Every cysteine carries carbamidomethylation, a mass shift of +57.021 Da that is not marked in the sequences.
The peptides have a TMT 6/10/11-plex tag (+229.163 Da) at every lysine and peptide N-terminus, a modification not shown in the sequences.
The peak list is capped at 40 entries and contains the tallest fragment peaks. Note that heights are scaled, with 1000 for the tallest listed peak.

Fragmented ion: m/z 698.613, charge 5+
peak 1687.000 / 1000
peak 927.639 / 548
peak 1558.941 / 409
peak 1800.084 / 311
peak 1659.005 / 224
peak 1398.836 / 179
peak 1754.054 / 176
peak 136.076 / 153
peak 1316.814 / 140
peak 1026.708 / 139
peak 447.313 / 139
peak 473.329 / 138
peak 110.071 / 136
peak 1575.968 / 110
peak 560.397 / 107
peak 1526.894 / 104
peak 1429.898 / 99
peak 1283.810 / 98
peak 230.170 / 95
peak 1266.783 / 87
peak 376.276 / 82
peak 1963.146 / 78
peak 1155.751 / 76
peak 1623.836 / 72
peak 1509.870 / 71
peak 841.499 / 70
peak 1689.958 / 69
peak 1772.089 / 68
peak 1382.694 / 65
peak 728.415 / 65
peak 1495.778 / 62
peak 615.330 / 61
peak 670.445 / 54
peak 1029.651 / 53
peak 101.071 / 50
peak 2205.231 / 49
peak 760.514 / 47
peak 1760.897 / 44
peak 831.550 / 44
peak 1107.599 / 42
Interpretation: KKNEELEQLYQDQEVPKPK 99%
PTMs: only the fixed ones
Calculated monoisotopic mass: 3488.0265 Da
Explained intensity: 75%
Protein: Pyridoxine-5'-phosphate oxidase (PNPO, Q9NVS9)
Location: 186-204
Protein's organism: Homo sapiens
Annotation:
mz,ion
376.28,y1
473.33,y2
927.64,y4
1026.71,y5
1155.75,y6
1283.81,y7
1398.84,y8
1526.89,y9
1689.96,y10
1316.81,b5
1429.90,b6
1558.94,b7
1687.00,b8
1800.08,b9
1963.15,b10
1266.78,y7-NH3
1509.87,y9-NH3
1659.01,a8
1772.09,a9
101.07,immonium Q
136.08,immonium Y
230.17,tag ion

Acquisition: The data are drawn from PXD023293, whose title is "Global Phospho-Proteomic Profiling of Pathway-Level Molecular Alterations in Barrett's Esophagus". Sample origin: Homo sapiens. Pilot study mapping proteome and phosphoproteome changes in Barrett's esophagus lesions versus paired adjacent normal squamous tissue and biopsies from non-Barrett's patients. Two cohorts of ten biopsies each (discovery, deeply fractionated; validation, shallow) were TMT-multiplexed, with phosphopeptide enrichment. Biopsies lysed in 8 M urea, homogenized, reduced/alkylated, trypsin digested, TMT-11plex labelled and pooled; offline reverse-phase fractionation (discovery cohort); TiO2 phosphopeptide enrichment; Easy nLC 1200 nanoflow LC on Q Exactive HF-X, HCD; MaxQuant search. Sample details: material: esophageal biopsy; multiplexed: Barrett's esophagus, paired adjacent normal and non-Barrett's control biopsies. Proteins were digested with trypsin. The data come from Q Exactive HF-X. Charge deconvolution was applied to those fragments whose charge was readable.